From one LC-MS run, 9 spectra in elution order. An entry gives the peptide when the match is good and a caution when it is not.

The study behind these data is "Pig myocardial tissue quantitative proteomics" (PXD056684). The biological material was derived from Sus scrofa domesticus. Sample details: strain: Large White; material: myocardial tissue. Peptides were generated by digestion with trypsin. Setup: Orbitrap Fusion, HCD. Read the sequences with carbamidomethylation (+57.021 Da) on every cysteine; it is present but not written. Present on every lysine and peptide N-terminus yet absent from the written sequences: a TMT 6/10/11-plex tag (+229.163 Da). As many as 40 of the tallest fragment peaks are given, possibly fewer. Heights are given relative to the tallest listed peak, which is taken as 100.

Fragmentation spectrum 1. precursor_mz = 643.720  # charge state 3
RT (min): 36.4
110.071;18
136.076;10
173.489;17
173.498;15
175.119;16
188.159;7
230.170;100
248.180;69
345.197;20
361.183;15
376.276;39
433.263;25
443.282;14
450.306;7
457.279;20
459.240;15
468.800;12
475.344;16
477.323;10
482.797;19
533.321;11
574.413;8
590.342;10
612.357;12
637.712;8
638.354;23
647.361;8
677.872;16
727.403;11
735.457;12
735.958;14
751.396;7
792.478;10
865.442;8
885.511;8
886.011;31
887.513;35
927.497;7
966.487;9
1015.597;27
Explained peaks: y1 +K at 376.276, y2 +V at 475.344, y3 +V at 574.413, y7 at 1015.597, y9^2 +PK at 735.457, y10^2 +N at 792.478, b1 +D at 345.197, b2 +N at 459.240, b4^2 +PK at 457.279, b8^2 at 677.872, b9^2 +V at 727.403, p-NH3^3 at 637.712, intact tag at 230.170, y9^2 M+1 at 735.958
Best match: DNPKPSQEVVK isolated at M+1, 0.99
Modified residues: only the fixed ones; Elemental formula: C77[13C]12H149N18[15N]3O25; Theoretical neutral mass: 1927.1347 Da; Matched intensity: 43%

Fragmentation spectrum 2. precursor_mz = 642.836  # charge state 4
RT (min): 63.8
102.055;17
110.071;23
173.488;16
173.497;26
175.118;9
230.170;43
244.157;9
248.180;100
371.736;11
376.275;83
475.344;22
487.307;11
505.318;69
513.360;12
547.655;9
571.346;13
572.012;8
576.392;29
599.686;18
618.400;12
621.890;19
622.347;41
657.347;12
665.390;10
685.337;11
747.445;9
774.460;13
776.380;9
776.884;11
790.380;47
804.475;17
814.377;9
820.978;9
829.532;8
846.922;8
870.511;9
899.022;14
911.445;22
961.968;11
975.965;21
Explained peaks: y1 +K at 376.275, y2 +E at 505.318, y3 +I at 618.400, y4 +E at 747.445, b4 at 685.337, b5 +E at 814.377, b11^2 at 790.380, b12^2 +I at 846.922, b13^2 +E at 911.445, b14^2 +E at 975.965, y2-H2O at 487.307, y2-H2O^2 at 244.157, imm(E) at 102.055, imm(H) at 110.071, intact tag at 230.170
Best match: Q(-nh3)SQEEETHRLEIEEIEK, 0.35; QSQ(-nh3)EEETHRLEIEEIEK, 0.35

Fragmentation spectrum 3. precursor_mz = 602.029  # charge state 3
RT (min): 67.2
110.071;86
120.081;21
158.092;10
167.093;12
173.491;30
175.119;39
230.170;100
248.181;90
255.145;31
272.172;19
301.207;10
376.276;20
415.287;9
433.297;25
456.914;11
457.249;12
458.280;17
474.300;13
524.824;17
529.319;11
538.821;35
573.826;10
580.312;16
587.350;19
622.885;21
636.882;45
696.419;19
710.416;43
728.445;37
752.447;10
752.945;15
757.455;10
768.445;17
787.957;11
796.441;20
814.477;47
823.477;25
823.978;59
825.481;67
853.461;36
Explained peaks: y1 +R at 175.119, y2 +P at 272.172, y6 at 728.445, y11^2 at 752.447, b1 +A at 301.207, b5^2 at 474.300, b6^2 +E at 538.821, b7^2 +P at 587.350, b8^2 +V at 636.882, b9^2 +F at 710.416, y1-NH3 at 158.092, y2-NH3 at 255.145, imm(F) at 120.081, intact tag at 230.170, y11^2 M+1 at 752.945
Best match: ASTTKEPVFIPR, 0.99
Modified residues: only the fixed ones; Elemental formula: C77[13C]8H140N18[15N]2O22; Theoretical neutral mass: 1803.0660 Da; Matched intensity: 39%

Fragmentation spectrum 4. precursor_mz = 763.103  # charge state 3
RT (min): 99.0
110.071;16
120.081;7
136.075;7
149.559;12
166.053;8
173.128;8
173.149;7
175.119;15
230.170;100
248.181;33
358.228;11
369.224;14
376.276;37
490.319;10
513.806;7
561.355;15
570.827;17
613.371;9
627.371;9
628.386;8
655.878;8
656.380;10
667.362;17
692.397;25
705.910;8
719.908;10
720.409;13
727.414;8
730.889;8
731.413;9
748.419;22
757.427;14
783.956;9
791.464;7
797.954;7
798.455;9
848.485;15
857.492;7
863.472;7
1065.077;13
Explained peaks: y1 +K at 376.276, y2 +N at 490.319, y3 +A at 561.355, y4 +M at 692.397, y5 +V at 791.464, y6 +G at 848.485, b4^2 at 513.806, b5^2 +N at 570.827, b6^2 +L at 627.371, b7^2 +G at 655.878, b8^2 +Q at 719.908, b9^2 +G at 748.419, b10^2 +V at 797.954, b11^2 +M at 863.472, imm(F) at 120.081, imm(Y) at 136.075, intact tag at 230.170, b7^2 M+1 at 656.380, b8^2 M+1 at 720.409, b10^2 M+1 at 798.455
Best match: FYKENLGQGVMANK isolated at M+1, 0.99
Modified residues: only the fixed ones; Elemental formula: C95[13C]12H171N22[15N]3O27S; Theoretical neutral mass: 2285.2811 Da; Matched intensity: 59%

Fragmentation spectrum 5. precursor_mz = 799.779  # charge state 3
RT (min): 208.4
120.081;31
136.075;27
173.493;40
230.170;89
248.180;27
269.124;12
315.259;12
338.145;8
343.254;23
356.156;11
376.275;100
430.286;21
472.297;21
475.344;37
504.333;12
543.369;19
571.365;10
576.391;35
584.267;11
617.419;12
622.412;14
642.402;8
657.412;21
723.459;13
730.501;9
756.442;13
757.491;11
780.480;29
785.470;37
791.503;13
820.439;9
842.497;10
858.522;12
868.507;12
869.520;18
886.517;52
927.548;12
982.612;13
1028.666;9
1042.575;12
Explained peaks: y1 +K at 376.275, y2 +V at 475.344, y3 +T at 576.391, y4 +F at 723.459, y5 +G at 780.480, y6 +F at 927.548, y7 +D at 1042.575, b1 +I at 343.254, b2 +S at 430.286, b3 +I at 543.369, b4 +N at 657.412, b5 +Q at 785.470, b6 +T at 886.517, b6-H2O at 868.507, a1 at 315.259, a6 at 858.522, PGN internal at 269.124, PGNS internal at 356.156, PGNSLD internal at 584.267, imm(F) at 120.081, intact tag at 230.170
Best match: ISINQTPGNSLDFGFTVK isolated at M+1, 0.98
Modified residues: only the fixed ones; Elemental formula: C103[13C]8H176N24[15N]2O32; Theoretical neutral mass: 2395.3153 Da; Matched intensity: 68%

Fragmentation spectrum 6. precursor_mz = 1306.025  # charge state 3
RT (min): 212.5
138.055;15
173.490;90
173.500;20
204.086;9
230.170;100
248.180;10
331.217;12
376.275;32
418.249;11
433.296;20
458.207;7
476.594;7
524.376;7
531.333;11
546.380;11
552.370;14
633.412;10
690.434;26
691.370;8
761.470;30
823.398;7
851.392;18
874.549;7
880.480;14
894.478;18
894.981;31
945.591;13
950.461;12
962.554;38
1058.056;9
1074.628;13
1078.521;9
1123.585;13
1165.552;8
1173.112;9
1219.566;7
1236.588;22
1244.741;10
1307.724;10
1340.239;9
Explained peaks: y1 +K at 376.275, y2 +G at 433.296, y3 +L at 546.380, y4 +S at 633.412, y5 +G at 690.434, y6 +A at 761.470, y7 +L at 874.549, y8 +A at 945.591, y9 +E at 1074.628, y11 +AV at 1244.741, y23^2 at 1340.239, b1 +T at 331.217, b2 +S at 418.249, b3 +L at 531.333, b4 +C at 691.370, b5 +C at 851.392, b6 +V at 950.461, b7 +Q at 1078.521, b8 +S at 1165.552, b9 +A at 1236.588, b12^2 +PPK at 894.478, b9-NH3 at 1219.566, a5 at 823.398, PATGM internal at 458.207, PPK internal at 552.370, intact tag at 230.170, b12^2 M+1 at 894.981
Best match: TSLCCVQSAPPKPATGMVPDDAVEALAGSLGK isolated at M+1, 0.99
Modified residues: only the fixed ones; Elemental formula: C160[13C]12H287N40[15N]3O53S3; Theoretical neutral mass: 3914.0560 Da; Matched intensity: 66%

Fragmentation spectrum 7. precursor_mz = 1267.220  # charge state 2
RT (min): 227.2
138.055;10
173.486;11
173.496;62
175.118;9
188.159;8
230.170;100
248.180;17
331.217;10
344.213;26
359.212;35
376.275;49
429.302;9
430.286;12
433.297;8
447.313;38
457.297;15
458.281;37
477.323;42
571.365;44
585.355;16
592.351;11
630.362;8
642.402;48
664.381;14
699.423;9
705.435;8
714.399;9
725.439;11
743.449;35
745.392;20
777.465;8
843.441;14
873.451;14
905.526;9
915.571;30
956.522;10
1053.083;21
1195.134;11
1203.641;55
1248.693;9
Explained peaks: y1 +K at 376.275, y2 +T at 477.323, y3 +D at 592.351, y4 +L at 705.435, y6 +PL at 915.571, b1 +E at 359.212, b2 +V at 458.281, b3 +L at 571.365, b4 +A at 642.402, b5 +T at 743.449, b5-H2O at 725.439, a1 at 331.217, a2 at 430.286, intact tag at 230.170
Best match: EVLATPSLSASFNAPLLDTK isolated at M+1, 0.98
Modified residues: only the fixed ones; Elemental formula: C109[13C]8H192N24[15N]2O35; Theoretical neutral mass: 2531.4253 Da; Matched intensity: 52%

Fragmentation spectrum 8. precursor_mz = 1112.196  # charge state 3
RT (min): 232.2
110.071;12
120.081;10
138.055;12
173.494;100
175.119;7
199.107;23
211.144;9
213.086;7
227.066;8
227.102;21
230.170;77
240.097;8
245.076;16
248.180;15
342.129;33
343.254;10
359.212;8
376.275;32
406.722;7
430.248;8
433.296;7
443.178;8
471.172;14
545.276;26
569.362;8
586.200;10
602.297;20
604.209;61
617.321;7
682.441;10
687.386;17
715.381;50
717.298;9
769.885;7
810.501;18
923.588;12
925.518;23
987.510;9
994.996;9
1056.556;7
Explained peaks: y5 at 604.209, y6 +L at 717.298, b1 +E at 359.212, b2 +A at 430.248, b3 +N(deam) at 545.276, b4 +G at 602.297, b5 +L at 715.381, b7 +PL at 925.518, b8 +M at 1056.556, y2-H2O at 245.076, y5-H2O at 586.200, a5 at 687.386, PED internal at 342.129, PEDE internal at 471.172, PNK internal at 569.362, PNKI internal at 682.441, PNKIQ internal at 810.501, PNKIQL internal at 923.588, imm(F) at 120.081, intact tag at 230.170
Best match: EAN(deam)GLPLMESNCFDPNKIQLPEDED, 0.90
Modified residues: deamidation on N3; Elemental formula: C137[13C]8H226N32[15N]2O51S2; Theoretical neutral mass: 3333.5787 Da; Matched intensity: 58%

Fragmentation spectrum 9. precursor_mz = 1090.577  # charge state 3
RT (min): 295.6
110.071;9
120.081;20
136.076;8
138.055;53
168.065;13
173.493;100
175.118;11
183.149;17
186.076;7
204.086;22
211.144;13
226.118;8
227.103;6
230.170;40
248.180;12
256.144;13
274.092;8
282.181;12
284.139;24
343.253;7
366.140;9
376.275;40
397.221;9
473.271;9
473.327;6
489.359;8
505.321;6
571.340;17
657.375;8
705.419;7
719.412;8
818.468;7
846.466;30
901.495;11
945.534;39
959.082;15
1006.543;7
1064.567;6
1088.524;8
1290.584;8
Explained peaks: y1 +R at 175.118, y9 at 1088.524, y11 +SN(deam) at 1290.584, b4 at 571.340, b6 +FQ at 846.466, b7 +V at 945.534, a6 at 818.468, PIA internal at 282.181, PWL internal at 397.221, imm(F) at 120.081, intact tag at 230.170
Best match: AAAQFQVPWLASVPIAVSN(deam)NIDEEELAR isolated at M+1, 0.50